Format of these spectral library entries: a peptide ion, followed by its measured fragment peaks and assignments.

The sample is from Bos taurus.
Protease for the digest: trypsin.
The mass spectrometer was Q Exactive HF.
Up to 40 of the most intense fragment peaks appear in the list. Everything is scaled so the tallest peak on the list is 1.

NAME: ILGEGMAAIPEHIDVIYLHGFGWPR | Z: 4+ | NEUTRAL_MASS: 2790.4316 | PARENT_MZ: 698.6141
m/z,abundance,annotation
199.1806,0.916,a2
212.9739,0.096,
227.1755,0.310,b2
244.0927,0.208,int(GEG)
260.1068,0.112,int(GMA)
272.1727,0.114,y2
274.1222,0.086,int(MAA)
284.1978,0.125,b3
299.1352,0.162,
300.1559,0.076,int(LGE)
331.1432,0.169,int(GMAA)
364.1619,0.173,int(PEH)
428.7134,0.170,y7 2+
441.2083,0.096,
477.2473,0.081,int(IPEH)
499.1953,0.084,
517.2060,0.140,
592.2718,0.149,int(PEHID)
630.2910,0.075,
645.9995,0.246,y16 3+
662.3396,0.105,y5
691.3373,0.154,int(PEHIDV)
719.3632,0.481,y6
804.4247,0.153,
855.4524,0.232,y14 2+
855.9417,0.178,
856.4254,0.457,y7
967.4860,0.094,
968.4977,1.000,
1025.0343,0.152,y17 2+
1060.5582,0.108,y18 2+
1080.5703,0.080,
1096.0760,0.075,y19 2+
1096.5885,0.112,
1097.0701,0.103,
1132.5685,0.350,y9
1245.6558,0.207,y10
1344.7146,0.102,y11
1459.7545,0.286,y12
1572.8329,0.105,y13
Chance of being right: 99%

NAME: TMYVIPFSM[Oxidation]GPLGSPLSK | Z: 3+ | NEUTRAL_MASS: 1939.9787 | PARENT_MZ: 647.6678
m/z,abundance,annotation
136.0757,0.538,Imm-Y
141.1023,0.158,
147.1131,0.237,y1
157.0972,0.716,
159.0921,0.188,
173.1288,0.225,int(LS-CO)
175.1193,0.176,
183.1498,0.273,
201.1233,0.460,int(LS)
205.1004,0.653,a2
215.1399,0.268,
217.1339,0.354,int(PF-CO)
229.1180,0.443,
233.0958,0.544,b2
233.1647,0.204,
234.1447,0.238,y2
235.1430,0.324,int(YV-CO)
245.1288,0.143,int(PF)
263.1385,0.372,int(YV)
303.5544,0.187,
396.1581,0.676,b3
399.7395,0.158,y8 2+
443.2602,0.190,
444.2794,0.399,y4
467.2312,0.144,a4
495.2264,0.402,b4
575.3484,0.139,
588.3380,0.434,y6
589.2844,0.252,
658.3373,0.252,y13-H2O 2+
664.3294,0.155,
667.3440,1.000,y13 2+
679.8500,0.153,
708.8868,0.198,
744.3752,0.229,
798.4715,0.412,y8
855.4985,0.457,y9
1089.5573,0.201,y11
1170.6757,0.300,
1333.6879,0.192,y13
Chance of being right: 99%